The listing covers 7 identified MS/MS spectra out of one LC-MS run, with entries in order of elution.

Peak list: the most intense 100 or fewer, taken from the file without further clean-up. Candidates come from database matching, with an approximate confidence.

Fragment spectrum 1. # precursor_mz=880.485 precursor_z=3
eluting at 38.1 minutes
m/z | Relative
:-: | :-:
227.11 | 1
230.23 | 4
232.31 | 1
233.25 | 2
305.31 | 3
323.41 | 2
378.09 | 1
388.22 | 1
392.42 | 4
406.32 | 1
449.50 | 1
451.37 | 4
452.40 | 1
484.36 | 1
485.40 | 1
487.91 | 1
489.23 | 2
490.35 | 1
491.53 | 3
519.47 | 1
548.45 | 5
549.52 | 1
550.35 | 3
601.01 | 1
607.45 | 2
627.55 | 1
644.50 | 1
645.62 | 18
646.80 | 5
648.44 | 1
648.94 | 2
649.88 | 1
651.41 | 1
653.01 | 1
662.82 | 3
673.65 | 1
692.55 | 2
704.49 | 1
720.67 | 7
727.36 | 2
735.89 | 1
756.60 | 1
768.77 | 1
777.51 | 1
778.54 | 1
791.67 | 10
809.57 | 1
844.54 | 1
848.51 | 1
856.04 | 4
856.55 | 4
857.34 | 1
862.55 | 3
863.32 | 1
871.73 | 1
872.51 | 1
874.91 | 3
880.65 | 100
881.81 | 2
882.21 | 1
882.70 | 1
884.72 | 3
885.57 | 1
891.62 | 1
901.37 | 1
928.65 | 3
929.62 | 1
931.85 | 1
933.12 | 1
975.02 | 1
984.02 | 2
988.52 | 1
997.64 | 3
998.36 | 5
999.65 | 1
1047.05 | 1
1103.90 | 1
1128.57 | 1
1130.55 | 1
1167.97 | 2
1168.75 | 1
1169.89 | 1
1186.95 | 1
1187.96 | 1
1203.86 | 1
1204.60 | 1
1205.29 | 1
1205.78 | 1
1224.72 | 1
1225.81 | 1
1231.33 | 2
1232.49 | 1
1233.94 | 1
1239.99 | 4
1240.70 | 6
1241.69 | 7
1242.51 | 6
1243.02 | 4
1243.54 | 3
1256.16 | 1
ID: [TMTpro]-TLEENK[TMTpro]EEEGPEPPK[TMTpro] with an M+1 precursor
Assignment confidence: 99%
Fragment ions: 323.41 -> y3²⁺, 406.32 -> b1, 451.37 -> y1, 452.40 -> y1+i, 491.53 -> a2, 519.47 -> b2, 548.45 -> y2, 549.52 -> y2+i, 645.62 -> y3, 646.80 -> y3+i, 648.44 -> b3, 662.82 -> b6²⁺, 727.36 -> b7²⁺, 777.51 -> b4, 791.67 -> b8²⁺, 856.04 -> b9²⁺, 871.73 -> y5, 884.72 -> b10²⁺, 891.62 -> b5, 928.65 -> y6, 929.62 -> y6+i, 933.12 -> b11²⁺, 997.64 -> b12²⁺

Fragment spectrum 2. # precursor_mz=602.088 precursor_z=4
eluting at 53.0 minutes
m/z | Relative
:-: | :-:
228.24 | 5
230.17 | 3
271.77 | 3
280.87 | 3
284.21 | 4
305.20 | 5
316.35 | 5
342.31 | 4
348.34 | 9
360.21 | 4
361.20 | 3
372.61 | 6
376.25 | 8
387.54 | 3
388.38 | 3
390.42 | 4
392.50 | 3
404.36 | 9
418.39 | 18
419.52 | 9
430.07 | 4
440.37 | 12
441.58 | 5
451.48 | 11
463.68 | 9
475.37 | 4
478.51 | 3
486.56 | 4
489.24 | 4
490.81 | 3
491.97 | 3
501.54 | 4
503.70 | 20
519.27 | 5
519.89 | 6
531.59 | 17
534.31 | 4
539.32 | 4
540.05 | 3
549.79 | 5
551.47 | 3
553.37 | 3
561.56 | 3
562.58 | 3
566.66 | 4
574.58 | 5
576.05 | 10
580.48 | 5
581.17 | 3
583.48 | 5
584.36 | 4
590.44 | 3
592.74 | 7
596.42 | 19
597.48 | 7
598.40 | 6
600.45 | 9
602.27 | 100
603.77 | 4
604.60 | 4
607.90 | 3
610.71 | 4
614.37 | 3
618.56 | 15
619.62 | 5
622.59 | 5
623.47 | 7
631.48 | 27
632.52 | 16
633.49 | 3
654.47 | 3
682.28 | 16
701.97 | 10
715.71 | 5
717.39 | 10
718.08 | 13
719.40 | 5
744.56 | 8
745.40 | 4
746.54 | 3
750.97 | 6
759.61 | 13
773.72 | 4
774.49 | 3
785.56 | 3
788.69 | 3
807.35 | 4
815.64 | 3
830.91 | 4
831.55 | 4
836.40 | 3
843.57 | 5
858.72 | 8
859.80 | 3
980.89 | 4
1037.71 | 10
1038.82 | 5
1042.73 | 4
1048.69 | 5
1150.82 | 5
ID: [TMTpro]-GTPALNIAVLLGHSHDVTER with an M+1 precursor
Assignment confidence: 99%
Fragment ions: 576.05 -> y10²⁺, 596.42 -> b15³⁺, 631.48 -> b4, 682.28 -> y12²⁺, 717.39 -> y13²⁺, 843.57 -> y7, 858.72 -> b6, 859.80 -> b6+i, 1037.71 -> y9, 1038.82 -> y9+i, 1042.73 -> b8, 1150.82 -> y10

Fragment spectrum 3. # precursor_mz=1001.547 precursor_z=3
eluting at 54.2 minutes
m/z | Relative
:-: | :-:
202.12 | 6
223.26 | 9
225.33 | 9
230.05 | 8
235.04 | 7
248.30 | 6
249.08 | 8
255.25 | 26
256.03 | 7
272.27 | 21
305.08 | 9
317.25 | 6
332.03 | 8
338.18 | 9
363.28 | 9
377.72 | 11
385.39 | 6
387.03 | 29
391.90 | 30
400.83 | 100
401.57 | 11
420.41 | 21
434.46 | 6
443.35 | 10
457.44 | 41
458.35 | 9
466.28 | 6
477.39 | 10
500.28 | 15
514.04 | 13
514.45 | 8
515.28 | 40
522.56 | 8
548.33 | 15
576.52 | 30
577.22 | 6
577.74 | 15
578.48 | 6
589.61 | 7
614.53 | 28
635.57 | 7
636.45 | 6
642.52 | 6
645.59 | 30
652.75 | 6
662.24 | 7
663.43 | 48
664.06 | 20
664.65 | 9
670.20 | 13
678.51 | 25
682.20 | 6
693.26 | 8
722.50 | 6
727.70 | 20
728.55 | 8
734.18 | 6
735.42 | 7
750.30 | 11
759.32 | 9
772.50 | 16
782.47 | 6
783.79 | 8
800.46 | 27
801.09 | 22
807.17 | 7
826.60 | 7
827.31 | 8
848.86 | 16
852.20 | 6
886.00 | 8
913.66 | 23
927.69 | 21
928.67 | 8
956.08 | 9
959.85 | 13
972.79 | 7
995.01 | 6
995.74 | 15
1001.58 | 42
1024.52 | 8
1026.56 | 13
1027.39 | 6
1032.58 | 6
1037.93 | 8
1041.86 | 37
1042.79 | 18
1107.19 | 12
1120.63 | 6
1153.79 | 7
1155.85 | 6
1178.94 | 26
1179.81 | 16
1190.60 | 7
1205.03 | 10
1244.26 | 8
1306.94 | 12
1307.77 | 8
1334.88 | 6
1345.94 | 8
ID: [TMTpro]-DGVSHLIQSGGLGGLQHNTVLVGWPR with an M+1 precursor
Assignment confidence: 98%
Fragment ions: 230.05 -> y3²⁺, 255.25 -> y2-NH3, 272.27 -> y2, 400.83 -> b5²⁺, 420.41 -> b1, 457.44 -> b6²⁺, 477.39 -> b2, 514.04 -> b7²⁺, 515.28 -> y4, 576.52 -> b3, 614.53 -> y5, 645.59 -> b4-H2O, 663.43 -> b4, 678.51 -> b11²⁺, 727.70 -> y6, 728.55 -> y6+i, 782.47 -> b5-H2O, 800.46 -> b5, 826.60 -> y7, 848.86 -> b15²⁺, 913.66 -> b6, 927.69 -> y8, 928.67 -> y8+i, 1026.56 -> b7, 1027.39 -> b7+i, 1041.86 -> y9, 1042.79 -> y9+i, 1178.94 -> y10, 1179.81 -> y10+i, 1244.26 -> b22²⁺, 1306.94 -> y11, 1307.77 -> y11+i

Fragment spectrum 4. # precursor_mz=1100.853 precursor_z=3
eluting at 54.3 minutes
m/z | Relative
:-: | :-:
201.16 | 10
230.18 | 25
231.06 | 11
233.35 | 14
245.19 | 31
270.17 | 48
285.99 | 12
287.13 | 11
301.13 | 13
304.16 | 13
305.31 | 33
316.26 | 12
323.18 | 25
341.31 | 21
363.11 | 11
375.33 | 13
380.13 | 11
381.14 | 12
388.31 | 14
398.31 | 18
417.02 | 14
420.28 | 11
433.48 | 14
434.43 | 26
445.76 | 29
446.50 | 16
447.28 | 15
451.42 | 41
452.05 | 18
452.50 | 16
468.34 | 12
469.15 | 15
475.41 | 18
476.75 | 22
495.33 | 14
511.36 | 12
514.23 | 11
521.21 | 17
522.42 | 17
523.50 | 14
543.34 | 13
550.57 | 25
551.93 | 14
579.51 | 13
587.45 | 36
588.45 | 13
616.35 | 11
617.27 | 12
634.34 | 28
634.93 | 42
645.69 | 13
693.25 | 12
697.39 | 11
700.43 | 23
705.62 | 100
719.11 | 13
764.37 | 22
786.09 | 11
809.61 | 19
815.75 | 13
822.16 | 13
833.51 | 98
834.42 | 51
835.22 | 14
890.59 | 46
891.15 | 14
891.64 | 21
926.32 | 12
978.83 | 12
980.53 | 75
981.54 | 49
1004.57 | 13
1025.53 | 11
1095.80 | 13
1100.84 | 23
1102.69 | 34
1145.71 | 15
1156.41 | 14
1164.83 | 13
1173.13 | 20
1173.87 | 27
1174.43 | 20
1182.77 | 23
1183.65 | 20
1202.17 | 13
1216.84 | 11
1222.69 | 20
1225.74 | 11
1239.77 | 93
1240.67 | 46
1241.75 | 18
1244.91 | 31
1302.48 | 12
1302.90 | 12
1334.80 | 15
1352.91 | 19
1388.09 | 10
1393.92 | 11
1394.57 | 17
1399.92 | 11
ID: [TMTpro]-ESLAQGPDAATADELSSLGSDSEANGFAER with an M+1 precursor
Assignment confidence: 99%
Fragment ions: 304.16 -> y2, 375.33 -> y3, 434.43 -> b1, 579.51 -> y5, 587.45 -> b9²⁺, 705.62 -> b4, 833.51 -> b5, 834.42 -> b5+i, 890.59 -> b6, 980.53 -> y9, 981.54 -> y9+i, 1095.80 -> y10, 1173.87 -> b9, 1182.77 -> y11, 1183.65 -> y11+i, 1239.77 -> y12, 1240.67 -> y12+i, 1244.91 -> b10

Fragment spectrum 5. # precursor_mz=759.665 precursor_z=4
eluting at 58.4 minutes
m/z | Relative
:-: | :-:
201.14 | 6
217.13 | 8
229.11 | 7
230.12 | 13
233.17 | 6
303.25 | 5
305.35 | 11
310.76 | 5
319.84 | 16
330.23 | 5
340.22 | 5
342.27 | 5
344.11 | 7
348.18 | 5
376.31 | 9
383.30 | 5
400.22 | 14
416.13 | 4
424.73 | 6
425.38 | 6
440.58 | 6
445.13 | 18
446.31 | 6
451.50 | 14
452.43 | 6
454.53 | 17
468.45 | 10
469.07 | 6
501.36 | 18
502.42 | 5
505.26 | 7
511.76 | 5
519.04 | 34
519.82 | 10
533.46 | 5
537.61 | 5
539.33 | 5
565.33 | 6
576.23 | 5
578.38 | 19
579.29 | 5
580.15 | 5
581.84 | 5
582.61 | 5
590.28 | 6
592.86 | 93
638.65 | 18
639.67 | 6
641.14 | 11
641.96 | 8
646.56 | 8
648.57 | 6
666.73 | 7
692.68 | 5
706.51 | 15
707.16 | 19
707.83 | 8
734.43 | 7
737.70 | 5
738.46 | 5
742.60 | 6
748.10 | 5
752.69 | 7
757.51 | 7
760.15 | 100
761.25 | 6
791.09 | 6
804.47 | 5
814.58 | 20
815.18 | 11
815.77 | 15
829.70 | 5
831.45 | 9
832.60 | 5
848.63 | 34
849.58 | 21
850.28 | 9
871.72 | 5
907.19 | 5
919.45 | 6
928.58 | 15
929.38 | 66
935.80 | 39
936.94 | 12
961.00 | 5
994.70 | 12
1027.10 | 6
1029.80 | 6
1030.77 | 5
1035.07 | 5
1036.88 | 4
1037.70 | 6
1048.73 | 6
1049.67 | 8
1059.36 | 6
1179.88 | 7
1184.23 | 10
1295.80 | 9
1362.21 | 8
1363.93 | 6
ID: [TMTpro]-K[TMTpro]GLEFPMTDLDMLSPIHTPQR with an M+1 precursor
Assignment confidence: 99%
Fragment ions: 303.25 -> y2, 319.84 -> y5²⁺, 376.31 -> y6²⁺, 383.30 -> y3-NH3, 400.22 -> y3, 454.53 -> b3²⁺, 468.45 -> y8²⁺, 501.36 -> y4, 502.42 -> y4+i, 519.04 -> b4²⁺, 592.86 -> b5²⁺, 638.65 -> y5, 639.67 -> y5+i, 641.14 -> b6²⁺, 706.51 -> b7²⁺, 737.70 -> b1, 814.58 -> b9²⁺, 848.63 -> y7, 849.58 -> y7+i, 928.58 -> b11²⁺, 935.80 -> y8, 936.94 -> y8+i, 1036.88 -> b4, 1048.73 -> y9, 1179.88 -> y10

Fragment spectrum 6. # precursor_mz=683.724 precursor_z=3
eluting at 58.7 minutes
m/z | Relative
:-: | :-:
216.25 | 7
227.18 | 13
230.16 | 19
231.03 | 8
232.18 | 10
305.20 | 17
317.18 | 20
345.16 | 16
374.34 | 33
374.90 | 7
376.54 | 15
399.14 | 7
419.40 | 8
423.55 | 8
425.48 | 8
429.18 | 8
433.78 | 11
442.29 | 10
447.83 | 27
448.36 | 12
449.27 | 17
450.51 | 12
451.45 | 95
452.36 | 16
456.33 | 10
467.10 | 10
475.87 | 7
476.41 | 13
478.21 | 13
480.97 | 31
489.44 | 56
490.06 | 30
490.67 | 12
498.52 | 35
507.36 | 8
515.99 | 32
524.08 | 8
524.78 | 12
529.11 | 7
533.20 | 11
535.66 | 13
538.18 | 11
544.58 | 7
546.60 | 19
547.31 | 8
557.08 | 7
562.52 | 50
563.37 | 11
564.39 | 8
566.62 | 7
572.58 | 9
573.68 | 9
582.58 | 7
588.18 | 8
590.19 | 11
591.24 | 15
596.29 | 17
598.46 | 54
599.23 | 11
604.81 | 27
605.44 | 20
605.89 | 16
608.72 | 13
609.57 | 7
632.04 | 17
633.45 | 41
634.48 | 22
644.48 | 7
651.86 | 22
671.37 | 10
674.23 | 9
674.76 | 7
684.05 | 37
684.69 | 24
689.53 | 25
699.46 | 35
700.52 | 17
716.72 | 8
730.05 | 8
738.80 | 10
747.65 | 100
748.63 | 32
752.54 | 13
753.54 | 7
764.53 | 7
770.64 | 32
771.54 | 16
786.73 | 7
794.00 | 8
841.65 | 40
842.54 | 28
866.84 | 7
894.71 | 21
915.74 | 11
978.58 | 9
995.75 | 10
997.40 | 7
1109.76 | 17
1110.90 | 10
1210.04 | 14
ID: [TMTpro]-GSIANFTNVAATFK[TMTpro]
Assignment confidence: 99%
Fragment ions: 449.27 -> b2, 451.45 -> y1, 452.36 -> y1+i, 489.44 -> b7-H2O²⁺, 498.52 -> b7²⁺, 544.58 -> b3-H2O, 546.60 -> b8-H2O²⁺, 562.52 -> b3, 563.37 -> b3+i, 598.46 -> y2, 633.45 -> b4, 634.48 -> b4+i, 651.86 -> y9²⁺, 699.46 -> y3, 700.52 -> y3+i, 747.65 -> b5, 748.63 -> b5+i, 752.54 -> y4-H2O, 770.64 -> y4, 771.54 -> y4+i, 841.65 -> y5, 894.71 -> b6, 995.75 -> b7, 1109.76 -> b8, 1110.90 -> b8+i

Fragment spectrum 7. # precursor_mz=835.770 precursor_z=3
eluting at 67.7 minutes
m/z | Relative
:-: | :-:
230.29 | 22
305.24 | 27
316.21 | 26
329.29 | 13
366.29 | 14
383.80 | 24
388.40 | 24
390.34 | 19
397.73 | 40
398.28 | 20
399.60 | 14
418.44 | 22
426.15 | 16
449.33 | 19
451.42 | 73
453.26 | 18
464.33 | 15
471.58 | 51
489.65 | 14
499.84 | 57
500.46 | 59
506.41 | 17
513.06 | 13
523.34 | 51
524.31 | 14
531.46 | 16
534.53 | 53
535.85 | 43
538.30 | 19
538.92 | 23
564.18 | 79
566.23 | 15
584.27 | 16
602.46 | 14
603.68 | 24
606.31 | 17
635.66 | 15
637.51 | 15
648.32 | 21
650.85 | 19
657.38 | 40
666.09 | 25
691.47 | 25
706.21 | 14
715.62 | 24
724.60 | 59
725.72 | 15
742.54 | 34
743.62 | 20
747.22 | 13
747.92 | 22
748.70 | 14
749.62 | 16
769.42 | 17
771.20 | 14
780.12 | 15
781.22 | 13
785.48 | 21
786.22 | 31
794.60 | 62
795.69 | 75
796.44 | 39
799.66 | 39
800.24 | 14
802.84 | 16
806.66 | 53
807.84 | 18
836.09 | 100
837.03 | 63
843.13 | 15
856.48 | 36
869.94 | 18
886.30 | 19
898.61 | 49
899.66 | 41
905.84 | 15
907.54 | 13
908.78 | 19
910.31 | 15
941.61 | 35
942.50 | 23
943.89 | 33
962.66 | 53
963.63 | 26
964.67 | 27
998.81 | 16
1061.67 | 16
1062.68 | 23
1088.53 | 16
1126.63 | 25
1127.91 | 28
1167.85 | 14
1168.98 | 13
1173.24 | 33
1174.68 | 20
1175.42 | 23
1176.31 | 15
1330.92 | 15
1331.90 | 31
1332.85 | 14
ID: [TMTpro]-DNPYFGAGFGLVGVGTALAM[Oxidation]AR with an M+1 precursor
Assignment confidence: 99%
Fragment ions: 464.33 -> y4, 506.41 -> a2, 531.46 -> y11²⁺, 534.53 -> b2, 749.62 -> y7, 794.60 -> b4, 806.66 -> y8, 807.84 -> y8+i, 941.61 -> b5, 942.50 -> b5+i, 962.66 -> y10, 963.63 -> y10+i, 964.67 -> b17²⁺, 998.81 -> b6, 1061.67 -> y11, 1126.63 -> b8, 1330.92 -> b10

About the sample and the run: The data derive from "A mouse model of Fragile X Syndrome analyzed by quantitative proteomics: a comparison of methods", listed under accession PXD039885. Source organism: Mus musculus. Recorded for this sample: material: cerebellum; tmt mix: wild type and Fmr1 knockout. Digestion enzyme: trypsin. How were the spectra acquired? On Orbitrap Eclipse, using HCD. MS2 resolution: low (0.5 m/z tolerance).